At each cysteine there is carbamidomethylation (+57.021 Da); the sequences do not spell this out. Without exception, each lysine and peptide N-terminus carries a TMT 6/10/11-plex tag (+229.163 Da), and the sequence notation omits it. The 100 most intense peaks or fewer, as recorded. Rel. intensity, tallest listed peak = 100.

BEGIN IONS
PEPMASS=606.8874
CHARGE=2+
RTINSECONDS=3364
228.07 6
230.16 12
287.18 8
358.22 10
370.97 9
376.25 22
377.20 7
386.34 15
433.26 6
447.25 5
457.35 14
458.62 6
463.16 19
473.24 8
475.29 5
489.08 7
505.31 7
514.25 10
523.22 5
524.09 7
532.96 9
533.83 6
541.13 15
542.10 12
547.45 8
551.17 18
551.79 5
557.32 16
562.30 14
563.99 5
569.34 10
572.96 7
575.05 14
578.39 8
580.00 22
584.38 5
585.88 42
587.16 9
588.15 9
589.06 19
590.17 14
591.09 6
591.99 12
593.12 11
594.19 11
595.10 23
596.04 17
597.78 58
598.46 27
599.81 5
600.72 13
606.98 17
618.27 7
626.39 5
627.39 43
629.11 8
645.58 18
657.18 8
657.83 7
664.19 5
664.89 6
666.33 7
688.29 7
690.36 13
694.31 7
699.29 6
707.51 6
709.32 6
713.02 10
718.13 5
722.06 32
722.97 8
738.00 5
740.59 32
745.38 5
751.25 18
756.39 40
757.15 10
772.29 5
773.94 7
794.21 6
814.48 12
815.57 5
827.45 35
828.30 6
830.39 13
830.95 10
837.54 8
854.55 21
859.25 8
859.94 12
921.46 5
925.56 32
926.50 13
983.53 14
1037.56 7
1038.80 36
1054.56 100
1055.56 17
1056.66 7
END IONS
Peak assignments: 597.78 (precursor-H2O^2+), 627.39 (b5), 756.39 (y7), 1038.80 (b9), 827.45 (y8), 740.59 (b6), 925.56 (b8), 854.55 (b7), 386.34 (b2), 457.35 (b3), 358.22 (a2), 514.25 (b4), 569.34 (y5-NH3), 837.54 (b7-NH3), 287.18 (b1), 473.24 (y4), 828.30 (y8 13C)
Matches:
  GVAGLINAIR	99%
PTMs: only the fixed ones
Formula: C51[13C]4H98N15[15N]O14
Calculated mass: 1211.7553 Da
Error: +4.1 ppm
Share of listed intensity explained: 28%
Observed mass: 1211.760 Da
Residues whose order the peaks leave open: none

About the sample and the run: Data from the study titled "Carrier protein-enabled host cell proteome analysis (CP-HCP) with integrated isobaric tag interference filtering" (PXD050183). Organism: Escherichia coli. Sample conditions: strain: DH5-alpha; material: cell lysate digest; medium: LB broth. The enzyme used for digestion was trypsin. Instrument: Orbitrap Fusion; fragmentation: CID. Fragments were measured at unit resolution, so match them within 0.5 m/z.